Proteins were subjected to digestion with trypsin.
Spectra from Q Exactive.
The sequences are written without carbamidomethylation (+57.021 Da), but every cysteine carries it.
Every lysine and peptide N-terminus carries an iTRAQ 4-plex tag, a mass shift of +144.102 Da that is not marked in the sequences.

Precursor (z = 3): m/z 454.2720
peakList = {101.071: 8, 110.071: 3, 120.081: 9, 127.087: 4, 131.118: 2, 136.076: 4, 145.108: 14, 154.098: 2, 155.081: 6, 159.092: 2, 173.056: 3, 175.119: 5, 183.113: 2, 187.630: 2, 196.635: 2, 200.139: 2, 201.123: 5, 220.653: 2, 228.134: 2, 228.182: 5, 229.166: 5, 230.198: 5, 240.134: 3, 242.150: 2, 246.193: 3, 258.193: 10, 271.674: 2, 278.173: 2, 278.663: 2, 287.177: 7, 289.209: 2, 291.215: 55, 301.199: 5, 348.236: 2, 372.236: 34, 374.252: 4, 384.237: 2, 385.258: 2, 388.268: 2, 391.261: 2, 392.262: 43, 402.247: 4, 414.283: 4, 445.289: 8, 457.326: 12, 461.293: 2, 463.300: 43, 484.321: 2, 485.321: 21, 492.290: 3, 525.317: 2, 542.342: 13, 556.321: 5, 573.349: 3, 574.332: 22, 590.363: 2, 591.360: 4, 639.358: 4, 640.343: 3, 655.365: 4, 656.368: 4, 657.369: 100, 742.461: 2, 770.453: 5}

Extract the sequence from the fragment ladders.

Taking the precursor at m/z 454.2720 with its charge of 3+, we get a neutral mass of 1359.794 Da.

With water plus a proton (19.018) as the starting point, the y ladder from the C-terminus reads:
y1 291.215: +272.197 = K(+144.10)
y2 392.262: +101.047 = T
y3 463.300: +71.038 = A
y4 591.360: +128.060 = Q
Spacing between the final y ion and MH+: 769.44 = a gap of unknown composition

b series (read from the N-terminus; start 1.007, a proton):
b1 258.193: +257.186 = L/I with the terminal +144.10
b2 372.236: +114.043 = N
b3 485.321: +113.085 = L/I
b4 542.342: +57.021 = G
b5 657.369: +115.027 = D
b6 770.453: +113.084 = L/I

This spectrum was matched to LNIGDLQATK, which has a computed mass of 1359.797 Da. Caveat: nothing in these steps tells L from I.

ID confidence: high, 99%
Ion assignments: 291.215 = y1, 392.262 = y2, 196.635 = y2++, 463.300 = y3, 591.360 = y4, 258.193 = b1, 372.236 = b2, 485.321 = b3, 542.342 = b4, 657.369 = b5, 770.453 = b6, 374.252 = y2-H2O, 187.630 = y2-H2O++, 445.289 = y3-H2O, 573.349 = y4-H2O, 574.332 = y4-NH3, 287.177 = y4-H2O++, 525.317 = b4-NH3, 639.358 = b5-H2O, 640.343 = b5-NH3, 230.198 = a1, 457.326 = a3, 742.461 = a6, 173.056 = int. GD, 200.139 = int. NI-CO, 228.134 = int. NI, 242.150 = int. LQ, 101.071 = imm(Q), 145.108 = whole tag